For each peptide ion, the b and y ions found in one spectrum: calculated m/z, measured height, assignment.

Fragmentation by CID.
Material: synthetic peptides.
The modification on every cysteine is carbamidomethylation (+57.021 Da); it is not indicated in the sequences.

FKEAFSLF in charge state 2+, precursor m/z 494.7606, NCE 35
166.0863 : 45.0 (y_1),
276.1707 : 15.0 (b_2),
279.1703 : 14.0 (y_2),
312.1630 : 1.0 (b_5++),
355.6790 : 2.0 (b_6++),
366.2024 : 15.0 (y_3),
405.2133 : 4.0 (b_3),
412.2211 : 21.0 (b_7++),
421.2263 : 5.0 (y_7++),
476.2504 : 33.0 (b_4),
513.2708 : 17.0 (y_4),
584.3079 : 2.0 (y_5),
623.3188 : 43.0 (b_5),
710.3508 : 17.0 (b_6),
713.3505 : 17.0 (y_6),
823.4349 : 100.0 (b_7),
841.4454 : 3.0 (y_7)

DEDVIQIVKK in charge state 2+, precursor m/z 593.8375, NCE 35
245.0768 : 24.0 (b_2),
275.2078 : 14.0 (y_2),
360.1038 : 71.0 (b_3),
364.7551 : 5.0 (y_6++),
374.2762 : 15.0 (y_3),
414.2893 : 13.0 (y_7++),
459.1722 : 32.0 (b_4),
471.8028 : 38.0 (y_8++),
487.3603 : 26.0 (y_4),
520.7848 : 4.0 (b_9++),
536.3240 : 54.0 (y_9++),
572.2562 : 29.0 (b_5),
615.4188 : 40.0 (y_5),
700.3148 : 15.0 (b_6),
728.5029 : 100.0 (y_6),
813.3989 : 21.0 (b_7),
827.5713 : 30.0 (y_7),
912.4673 : 16.0 (b_8),
942.5983 : 35.0 (y_8),
1040.5623 : 5.0 (b_9)

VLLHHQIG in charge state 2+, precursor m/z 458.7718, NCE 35
189.1234 : 6.0 (y_2),
213.1598 : 16.0 (b_2),
300.6844 : 3.0 (b_5++),
317.1819 : 3.0 (y_3),
326.2438 : 2.0 (b_3),
352.6956 : 24.0 (y_6++),
364.7137 : 48.0 (b_6++),
409.2376 : 14.0 (y_7++),
421.2558 : 100.0 (b_7++),
463.3027 : 2.0 (b_4),
591.2997 : 16.0 (y_5),
600.3616 : 11.0 (b_5),
704.3839 : 31.0 (y_6),
728.4202 : 21.0 (b_6),
817.4679 : 2.0 (y_7)

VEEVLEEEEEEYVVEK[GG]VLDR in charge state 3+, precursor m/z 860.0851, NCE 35
290.1459 : 7.0 (y_2),
358.1609 : 18.0 (b_3),
372.7218 : 2.0 (y_5++),
403.2299 : 7.0 (y_3),
437.2431 : 2.0 (y_6++),
457.2293 : 14.0 (b_4),
486.7773 : 6.0 (y_7++),
502.2984 : 8.0 (y_4),
536.3115 : 2.0 (y_8++),
570.3134 : 12.0 (b_5),
617.8431 : 4.0 (y_9++),
682.3644 : 3.0 (y_10++),
699.3560 : 10.0 (b_6),
744.4363 : 9.0 (y_5),
746.8857 : 6.0 (y_11++),
811.4070 : 14.0 (y_12++),
828.3986 : 10.0 (b_7),
873.4789 : 10.0 (y_6),
875.9283 : 10.0 (y_13++),
940.4496 : 27.0 (y_14++),
957.4412 : 4.0 (b_8),
972.5472 : 12.0 (y_7),
1004.9709 : 43.0 (y_15++),
1061.5129 : 51.0 (y_16++),
1071.6157 : 5.0 (y_8),
1086.4838 : 2.0 (b_9),
1088.5126 : 2.0 (b_17++),
1111.0471 : 49.0 (y_17++),
1145.0547 : 2.0 (b_18++),
1175.5685 : 100.0 (y_18++),
1202.5681 : 3.0 (b_19++),
1215.5264 : 2.0 (b_10),
1234.6790 : 4.0 (y_9),
1240.0897 : 2.0 (y_19++),
1344.5690 : 3.0 (b_11),
1363.7216 : 2.0 (y_10),
1492.7642 : 1.0 (y_11),
1507.6322 : 3.0 (b_12),
1606.7007 : 3.0 (b_13)

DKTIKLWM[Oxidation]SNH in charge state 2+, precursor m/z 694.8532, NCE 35
244.1292 : 11.3 (b_2),
270.1197 : 5.7 (y_2),
345.1768 : 7.6 (b_3),
350.2236 : 3.8 (b_6++),
357.1517 : 13.2 (y_3),
402.1789 : 3.8 (y_6++),
443.2633 : 3.8 (b_7++),
458.2609 : 17.0 (b_4),
466.2263 : 11.3 (y_7++),
504.1871 : 20.8 (y_4),
516.7809 : 9.4 (b_8++),
522.7684 : 9.4 (y_8++),
560.2970 : 13.2 (b_9++),
573.2922 : 43.4 (y_9++),
586.3559 : 28.3 (b_5),
617.3184 : 18.9 (b_10++),
637.3397 : 100.0 (y_10++),
699.4399 : 5.7 (b_6),
803.3505 : 56.6 (y_6),
885.5193 : 22.6 (b_7),
931.4454 : 41.5 (y_7),
1032.5547 : 13.2 (b_8),
1044.5295 : 17.0 (y_8),
1119.5867 : 7.6 (b_9),
1145.5771 : 20.8 (y_9),
1233.6296 : 32.1 (b_10)